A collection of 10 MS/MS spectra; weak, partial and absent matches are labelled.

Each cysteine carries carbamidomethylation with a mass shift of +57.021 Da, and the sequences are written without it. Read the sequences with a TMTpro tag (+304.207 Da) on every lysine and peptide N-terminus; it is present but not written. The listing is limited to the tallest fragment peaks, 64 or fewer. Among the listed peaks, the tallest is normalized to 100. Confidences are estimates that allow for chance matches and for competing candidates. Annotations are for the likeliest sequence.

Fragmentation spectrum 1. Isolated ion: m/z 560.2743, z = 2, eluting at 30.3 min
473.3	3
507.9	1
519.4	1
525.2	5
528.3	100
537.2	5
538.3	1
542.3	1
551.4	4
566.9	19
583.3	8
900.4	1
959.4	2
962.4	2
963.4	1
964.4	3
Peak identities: 537.2 y5; 583.3 b2 +YD; 551.4 parent-18^2; 538.3 y5 13C
Call: YDM[Oxidation]SGAR
Chance of being right: 60%
Other contenders: none

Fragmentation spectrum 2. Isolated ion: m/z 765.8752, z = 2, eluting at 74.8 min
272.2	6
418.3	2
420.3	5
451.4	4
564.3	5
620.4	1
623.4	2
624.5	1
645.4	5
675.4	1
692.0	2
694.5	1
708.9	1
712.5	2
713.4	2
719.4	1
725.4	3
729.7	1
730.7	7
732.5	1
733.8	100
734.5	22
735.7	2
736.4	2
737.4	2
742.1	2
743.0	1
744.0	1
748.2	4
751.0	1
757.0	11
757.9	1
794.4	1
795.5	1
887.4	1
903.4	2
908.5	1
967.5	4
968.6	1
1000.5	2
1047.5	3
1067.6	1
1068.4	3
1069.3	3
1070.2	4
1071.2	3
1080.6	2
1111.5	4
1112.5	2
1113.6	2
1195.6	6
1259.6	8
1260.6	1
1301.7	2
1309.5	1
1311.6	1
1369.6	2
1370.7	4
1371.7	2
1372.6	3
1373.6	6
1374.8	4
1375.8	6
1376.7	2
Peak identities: 272.2 y2 +PR; 564.3 y4 +YE; 1111.5 y9; 420.3 b1 +D; 737.4 b4 +M[Oxidation]GI; 967.5 b6 +TE; 1259.6 b8 +YE; 757.0 parent-18^2; 968.6 b6 13C; 1260.6 b8 13C
Call: DM[Oxidation]GITEYEPR
Chance of being right: 90%
Other contenders: none

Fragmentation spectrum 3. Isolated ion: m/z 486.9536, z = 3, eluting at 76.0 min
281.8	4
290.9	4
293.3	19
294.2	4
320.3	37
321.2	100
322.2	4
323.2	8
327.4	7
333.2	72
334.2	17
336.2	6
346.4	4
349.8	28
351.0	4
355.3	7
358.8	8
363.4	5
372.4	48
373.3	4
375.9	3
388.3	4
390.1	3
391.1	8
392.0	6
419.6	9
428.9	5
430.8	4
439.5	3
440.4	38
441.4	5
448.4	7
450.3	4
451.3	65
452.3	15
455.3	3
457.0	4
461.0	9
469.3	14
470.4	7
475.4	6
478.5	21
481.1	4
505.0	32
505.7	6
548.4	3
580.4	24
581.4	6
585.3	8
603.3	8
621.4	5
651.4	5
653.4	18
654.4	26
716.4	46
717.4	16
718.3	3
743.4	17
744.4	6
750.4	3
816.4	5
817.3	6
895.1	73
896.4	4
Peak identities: 451.3 y1 +K; 750.4 y4 +AVE; 375.9 y4^2; 505.0 b6^2; 440.4 y5^2 or b5^2; 580.4 y2 or b2
Call: FQEAVEK
Chance of being right: 75%
Other contenders: NPSIYEK, 10%

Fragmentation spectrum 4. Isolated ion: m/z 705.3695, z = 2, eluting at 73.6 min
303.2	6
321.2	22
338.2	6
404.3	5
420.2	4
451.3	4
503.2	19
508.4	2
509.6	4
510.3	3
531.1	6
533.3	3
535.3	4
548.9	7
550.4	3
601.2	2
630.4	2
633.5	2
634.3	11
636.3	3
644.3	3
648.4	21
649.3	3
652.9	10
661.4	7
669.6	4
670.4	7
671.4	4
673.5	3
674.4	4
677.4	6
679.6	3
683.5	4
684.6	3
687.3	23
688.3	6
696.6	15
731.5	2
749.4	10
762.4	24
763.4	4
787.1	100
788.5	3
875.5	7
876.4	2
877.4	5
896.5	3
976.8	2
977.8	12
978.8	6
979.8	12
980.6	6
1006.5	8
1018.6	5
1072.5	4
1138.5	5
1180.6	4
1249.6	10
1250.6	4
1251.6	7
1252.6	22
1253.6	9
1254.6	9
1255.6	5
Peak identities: 762.4 y6; 877.4 y7 +D; 404.3 b1 +V; 533.3 b2 +E; 648.4 b3 +D; 896.5 b5 +FT; 1138.5 b7 +QN; 630.4 b3-18; 696.6 parent-18^2; 649.3 b3 13C; 763.4 y6 13C
Call: VEDFTQNPR
Chance of being right: 70%
Other contenders: VEDTFQNPR, 20%

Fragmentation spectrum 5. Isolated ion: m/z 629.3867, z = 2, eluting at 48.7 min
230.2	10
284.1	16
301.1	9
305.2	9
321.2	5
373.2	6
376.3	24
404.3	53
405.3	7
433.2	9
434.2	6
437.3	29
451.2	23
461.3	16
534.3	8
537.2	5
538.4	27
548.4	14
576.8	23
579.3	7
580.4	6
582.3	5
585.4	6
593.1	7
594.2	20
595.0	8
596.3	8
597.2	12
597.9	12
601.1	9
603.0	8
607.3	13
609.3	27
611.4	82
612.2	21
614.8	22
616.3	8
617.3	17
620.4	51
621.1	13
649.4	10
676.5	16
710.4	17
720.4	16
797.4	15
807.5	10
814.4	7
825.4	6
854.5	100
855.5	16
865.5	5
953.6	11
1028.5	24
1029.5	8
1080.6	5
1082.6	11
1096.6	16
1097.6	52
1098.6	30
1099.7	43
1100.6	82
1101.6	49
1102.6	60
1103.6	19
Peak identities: 451.2 y1 +K; 538.4 y2 +S; 609.3 y3 +A; 710.4 y4 +T; 797.4 y5 +S; 854.5 y6 +G; 404.3 b1 +V; 461.3 b2 +G; 548.4 b3 +S; 649.4 b4 +T; 720.4 b5 +A; 807.5 b6 +S; 376.3 a1; 433.2 a2 or y1-18; 620.4 parent-18^2; 405.3 b1 13C; 855.5 y6 13C
Call: VGSTASK
Chance of being right: 99%
Other contenders: none

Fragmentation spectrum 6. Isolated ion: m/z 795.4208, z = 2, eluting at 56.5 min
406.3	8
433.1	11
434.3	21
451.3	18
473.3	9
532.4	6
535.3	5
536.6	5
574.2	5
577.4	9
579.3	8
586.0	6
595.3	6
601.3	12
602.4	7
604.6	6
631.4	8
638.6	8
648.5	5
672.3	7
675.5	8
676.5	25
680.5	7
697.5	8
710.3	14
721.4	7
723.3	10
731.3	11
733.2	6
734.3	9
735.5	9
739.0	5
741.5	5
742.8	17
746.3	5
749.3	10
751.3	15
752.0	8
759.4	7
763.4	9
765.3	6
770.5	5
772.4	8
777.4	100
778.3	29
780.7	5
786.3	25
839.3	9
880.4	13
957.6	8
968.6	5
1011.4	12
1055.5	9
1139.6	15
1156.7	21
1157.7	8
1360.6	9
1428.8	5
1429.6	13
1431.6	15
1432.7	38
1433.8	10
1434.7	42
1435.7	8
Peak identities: 451.3 y1 +K; 579.3 y2 +Q; 710.3 y3 +M; 839.3 y4 +E; 968.6 y5 +E; 1055.5 y6 +S; 1156.7 y7 +T; 535.3 b2 +ET; 751.3 b4 +SE; 880.4 b5 +E; 1011.4 b6 +M; 733.2 b4-18; 406.3 a1; 434.3 b1 or y1-17; 1139.6 b7 or y7-17; 786.3 parent-18^2; 1157.7 y7 13C
Call: ETSEEMQK
Chance of being right: 99%
Other contenders: none

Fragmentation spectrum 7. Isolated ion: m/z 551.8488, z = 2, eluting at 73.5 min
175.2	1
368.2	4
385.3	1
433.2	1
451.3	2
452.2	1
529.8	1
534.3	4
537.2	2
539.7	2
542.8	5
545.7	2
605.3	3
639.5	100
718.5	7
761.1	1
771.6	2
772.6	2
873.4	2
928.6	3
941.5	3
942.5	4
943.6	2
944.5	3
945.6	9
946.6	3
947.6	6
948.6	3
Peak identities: 385.3 y3 +PLR; 534.3 b3 +GAT; 605.3 b4 +A; 718.5 b5 +L; 928.6 b7 +PL; 368.2 y3-17; 542.8 parent-18^2
Call: GATALPLR
Chance of being right: 90%
Other contenders: none

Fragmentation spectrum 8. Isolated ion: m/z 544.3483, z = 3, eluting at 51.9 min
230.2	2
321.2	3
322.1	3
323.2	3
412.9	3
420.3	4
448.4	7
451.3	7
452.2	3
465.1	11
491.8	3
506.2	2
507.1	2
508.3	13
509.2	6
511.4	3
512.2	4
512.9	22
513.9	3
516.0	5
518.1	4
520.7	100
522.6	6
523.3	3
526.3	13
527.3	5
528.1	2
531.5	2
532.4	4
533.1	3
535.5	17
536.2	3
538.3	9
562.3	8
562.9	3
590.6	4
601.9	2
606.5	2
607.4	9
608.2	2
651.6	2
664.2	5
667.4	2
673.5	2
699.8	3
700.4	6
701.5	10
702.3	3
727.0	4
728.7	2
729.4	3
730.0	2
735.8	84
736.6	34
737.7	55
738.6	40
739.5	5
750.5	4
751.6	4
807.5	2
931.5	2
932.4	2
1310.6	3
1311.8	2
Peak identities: 451.3 y1 +K; 508.3 y2 +G; 607.4 y3 +V; 736.6 y4 +E; 807.5 y5 +A; 412.9 b2^2 +SK; 448.4 b3^2 +A; 512.9 b4^2 +E; 562.3 b5^2 +V; 538.3 parent-18^3; 452.2 y1 13C; 509.2 y2 13C
Call: SKAEVGK
Chance of being right: 98%
Other contenders: none

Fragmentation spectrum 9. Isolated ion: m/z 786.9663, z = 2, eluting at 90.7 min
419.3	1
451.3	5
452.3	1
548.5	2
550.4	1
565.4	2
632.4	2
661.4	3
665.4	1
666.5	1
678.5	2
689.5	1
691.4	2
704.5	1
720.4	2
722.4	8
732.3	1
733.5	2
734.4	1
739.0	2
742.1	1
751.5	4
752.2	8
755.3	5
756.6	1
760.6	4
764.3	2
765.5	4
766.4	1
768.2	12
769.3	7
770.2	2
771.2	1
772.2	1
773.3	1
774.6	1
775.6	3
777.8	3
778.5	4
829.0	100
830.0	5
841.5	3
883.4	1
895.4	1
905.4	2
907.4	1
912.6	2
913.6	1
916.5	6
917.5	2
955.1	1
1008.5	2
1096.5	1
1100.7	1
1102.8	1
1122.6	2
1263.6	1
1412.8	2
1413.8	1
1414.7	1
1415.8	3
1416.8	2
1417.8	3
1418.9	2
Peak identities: 451.3 y1 +K; 565.4 y2 +N; 678.5 y3 +L; 841.5 y4 +Y; 912.6 y5 +A; 1008.5 b6; 452.3 y1 13C; 913.6 y5 13C
Call: NEIAYLNK
Chance of being right: 90%
Other contenders: none

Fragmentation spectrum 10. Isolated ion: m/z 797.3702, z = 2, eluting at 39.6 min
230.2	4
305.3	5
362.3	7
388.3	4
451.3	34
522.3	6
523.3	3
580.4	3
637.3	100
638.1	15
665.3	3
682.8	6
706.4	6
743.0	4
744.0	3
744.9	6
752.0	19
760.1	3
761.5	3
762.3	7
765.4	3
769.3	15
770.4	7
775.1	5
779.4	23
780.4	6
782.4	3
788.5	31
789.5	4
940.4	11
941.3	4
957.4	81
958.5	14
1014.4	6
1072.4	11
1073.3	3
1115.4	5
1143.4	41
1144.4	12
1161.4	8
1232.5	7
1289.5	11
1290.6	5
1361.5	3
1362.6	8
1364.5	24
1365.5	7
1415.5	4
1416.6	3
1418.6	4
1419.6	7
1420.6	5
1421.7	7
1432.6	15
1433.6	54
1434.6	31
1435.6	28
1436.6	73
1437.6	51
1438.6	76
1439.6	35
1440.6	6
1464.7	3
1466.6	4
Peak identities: 451.3 y1 +K; 580.4 y2 +E; 957.4 y5 +CCG; 1072.4 y6 +D; 1232.5 y7 +C; 362.3 b1 +G; 522.3 b2 +C; 1014.4 b6; 1143.4 b7 +E; 940.4 y5-17; 769.3 a4; 1115.4 a7; 637.3 b3 or y3; 779.4 y4-18 or b4-18; 788.5 parent-18^2; 941.3 y5-17 13C; 958.5 y5 13C; 1073.3 y6 13C; 1144.4 b7 13C
Call: GCDCCGEK
Chance of being right: 98%
Other contenders: none

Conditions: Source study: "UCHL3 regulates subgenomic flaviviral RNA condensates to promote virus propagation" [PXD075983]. Derived from Homo sapiens. Sample details: strain: HEK293; material: streptavidin pulldown of cell lysate; extract: biotinylated proteins (BASU proximity labelling, streptavidin enrichment); mixed conditions: ZIKV sfRNA-BoxB or control RNA motif, Zika virus or mock infection. For digestion, trypsin was used. Spectra were recorded on Q Exactive HF using CID fragmentation. The fragment scans are low resolution (about ±0.5 m/z).